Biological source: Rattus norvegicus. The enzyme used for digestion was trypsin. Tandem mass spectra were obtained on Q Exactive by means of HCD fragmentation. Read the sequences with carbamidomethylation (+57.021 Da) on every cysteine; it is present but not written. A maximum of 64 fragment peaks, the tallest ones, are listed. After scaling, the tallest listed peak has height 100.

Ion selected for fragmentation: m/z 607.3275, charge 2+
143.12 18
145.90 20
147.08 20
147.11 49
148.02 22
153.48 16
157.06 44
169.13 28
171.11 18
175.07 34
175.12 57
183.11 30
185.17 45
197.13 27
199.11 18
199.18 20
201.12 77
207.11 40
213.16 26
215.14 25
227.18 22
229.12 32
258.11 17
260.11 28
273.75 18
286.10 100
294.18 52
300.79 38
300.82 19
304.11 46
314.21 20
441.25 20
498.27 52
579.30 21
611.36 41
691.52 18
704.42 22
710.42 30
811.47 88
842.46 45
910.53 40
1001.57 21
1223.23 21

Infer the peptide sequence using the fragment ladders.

Precursor: m/z 607.3275; charge: 2+; neutral mass: 1212.640 Da.

y ladder, starting at 19.018 for water plus a proton, read from the C-terminus:
y1 147.11: +128.09 = K
y2 294.18: +147.07 = F
y3 441.25: +147.07 = F
y4 498.27: +57.02 = G
y5 611.36: +113.09 = L/I
y7 811.47: +200.11 = perhaps L/I + S, or T + V (order unknown)
Gap from the last y ion to MH+: 402.18 = an unassigned stretch

The b ladder begins at 1.007 (a proton) and is read from the N-terminus:
b2 175.07: +174.06 = perhaps S + S
b3 304.11: +129.04 = E

From b 304.11, y 811.47 and the neutral mass: 99.07 = V

Putting the steps together: [174.06]EV[200.11]LGFFK. This is not a full sequence. I and L are not distinguished.

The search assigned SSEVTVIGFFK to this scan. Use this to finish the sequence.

174.06 = SS (calculated 174.064)
200.11 = TV (calculated 200.116)
Whole peptide: calculated 1212.639 Da, measured 1212.640.

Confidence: 99%
Fragment ions: 286.10 -> b3-H2O; 811.47 -> y7; 201.12 -> internal-VT; 498.27 -> y4; 294.18 -> y2; 147.11 -> y1; 304.11 -> b3; 185.17 -> internal-VI-CO; 157.06 -> b2-H2O; 611.36 -> y5; 175.07 -> b2; 229.12 -> internal-EV; 183.11 -> internal-VT-H2O; 213.16 -> internal-VI; 314.21 -> internal-TVI; 147.08 -> a2; 441.25 -> y3; 143.12 -> internal-IG-CO; 171.11 -> internal-IG